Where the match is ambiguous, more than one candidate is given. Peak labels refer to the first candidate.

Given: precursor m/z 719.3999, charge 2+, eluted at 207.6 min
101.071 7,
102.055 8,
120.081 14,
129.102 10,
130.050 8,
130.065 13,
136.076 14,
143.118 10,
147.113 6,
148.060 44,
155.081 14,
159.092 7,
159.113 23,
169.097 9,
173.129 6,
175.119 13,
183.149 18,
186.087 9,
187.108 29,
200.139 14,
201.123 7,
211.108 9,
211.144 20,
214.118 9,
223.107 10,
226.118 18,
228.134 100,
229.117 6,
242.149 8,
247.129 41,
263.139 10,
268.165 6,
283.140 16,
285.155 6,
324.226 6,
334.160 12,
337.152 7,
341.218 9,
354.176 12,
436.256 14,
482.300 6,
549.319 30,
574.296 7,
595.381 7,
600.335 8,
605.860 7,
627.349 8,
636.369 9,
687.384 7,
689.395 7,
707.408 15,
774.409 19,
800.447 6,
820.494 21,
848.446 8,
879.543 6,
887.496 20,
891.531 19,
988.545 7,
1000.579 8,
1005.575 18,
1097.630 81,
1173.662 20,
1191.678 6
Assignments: imm. E at 102.055, y(1)-H2O at 130.050, y(1) at 148.060, b(2) at 155.081, b(3) at 226.118, y(2)-H2O at 229.117, y(2) at 247.129, internal-ANV at 285.155, y(3) at 334.160, b(5) at 436.256, internal-PLSLA at 482.300, internal-PLSLAL at 595.381, b(7) at 636.369, b(8)-H2O at 689.395, b(8) at 707.408, b(9) at 820.494, b(10) at 891.531, b(11)-NH3 at 988.545, b(11) at 1005.575, y(11)-H2O at 1097.630, b(13)-H2O at 1173.662, b(13) at 1191.678
Best match: GPAPLSLALANVSVE [confident, 99%]
Modified residues: none
Formula: C64H108N16O21
Calculated monoisotopic mass: 1436.7875 Da
Explained intensity: 41%
Bond coverage: 11 of 14
Neutral mass: 1436.785 Da
Cleavage: one end was not made by the enzyme

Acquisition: The digesting enzyme was trypsin. The peptide ions were fragmented by HCD; the mass spectrometer was Q Exactive.